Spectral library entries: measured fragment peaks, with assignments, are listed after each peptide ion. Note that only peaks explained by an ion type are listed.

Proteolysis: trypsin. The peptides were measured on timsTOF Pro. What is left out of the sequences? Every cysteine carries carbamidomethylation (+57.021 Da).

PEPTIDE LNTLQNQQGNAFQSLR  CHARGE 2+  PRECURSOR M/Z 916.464
329.178  21 b3+,
375.234  32 y3+,
424.251  12 b4-H2O+,
442.259  12 b4+,
570.322  27 b5+,
633.337  15 y5-NH3+,
650.353  38 y5+,
684.357  24 b6+,
695.837  18 y12++,
721.392  12 y6+,
752.381  9 y13++,
795.383  15 b7-NH3+,
802.917  10 y14++,
835.432  38 y7+,
850.906  9 y15-H2O++,
892.457  62 y8+,
907.457  31 parent-H2O++,
907.961  100 parent-NH3++,
940.468  21 b8+,
1020.519  12 y9+,
1148.570  13 y10+,
1262.609  11 y11+
Chance of being right: 99%